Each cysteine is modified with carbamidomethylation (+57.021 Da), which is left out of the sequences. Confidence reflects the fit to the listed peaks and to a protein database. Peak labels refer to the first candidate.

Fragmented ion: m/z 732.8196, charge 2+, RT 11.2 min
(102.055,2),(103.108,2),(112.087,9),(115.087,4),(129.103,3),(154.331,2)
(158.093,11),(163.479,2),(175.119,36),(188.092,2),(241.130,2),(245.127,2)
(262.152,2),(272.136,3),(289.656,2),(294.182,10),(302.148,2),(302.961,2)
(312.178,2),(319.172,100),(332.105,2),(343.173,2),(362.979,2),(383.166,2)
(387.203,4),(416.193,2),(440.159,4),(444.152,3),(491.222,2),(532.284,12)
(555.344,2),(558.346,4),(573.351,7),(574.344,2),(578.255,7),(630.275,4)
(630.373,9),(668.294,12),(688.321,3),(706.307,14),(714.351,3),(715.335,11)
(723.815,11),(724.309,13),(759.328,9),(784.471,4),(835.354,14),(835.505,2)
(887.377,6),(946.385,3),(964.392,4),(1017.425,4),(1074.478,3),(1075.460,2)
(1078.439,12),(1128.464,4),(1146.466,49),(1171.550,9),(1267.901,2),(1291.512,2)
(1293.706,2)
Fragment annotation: a1 = 102.055 | R-NH3 immonium = 112.087 | y1-NH3 = 158.093 | y1 = 175.119 | y2-NH3 = 245.127 | y2 = 262.152 | y3-NH3 = 302.148 | y3 = 319.172 | b3 = 387.203 | y4-H2O = 416.193 | y5 = 491.222 | y6 = 578.255 | b5 = 630.275 | y12++ = 668.294 | y7 = 706.307 | precursor-H2O++ = 723.815 | precursor-NH3++ = 724.309 | b6 = 759.328 | y8 = 835.354 | b7 = 887.377 | y9-H2O = 946.385 | y9 = 964.392 | y10 = 1078.439 | b10-H2O = 1128.464 | b10 = 1146.466
Suggested sequence: ETRNEEQSGDGSR [more likely than not, 70%] / Q[Deamidated]TRNEEQSGDGSR [less likely, 20%]
More than one sequence is compatible with the scan.

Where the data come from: The sample was taken from Homo sapiens. Sample conditions: material: cell line; strain: OVCAR3. Protein digestion was performed with trypsin. The experiment used HCD for fragmentation.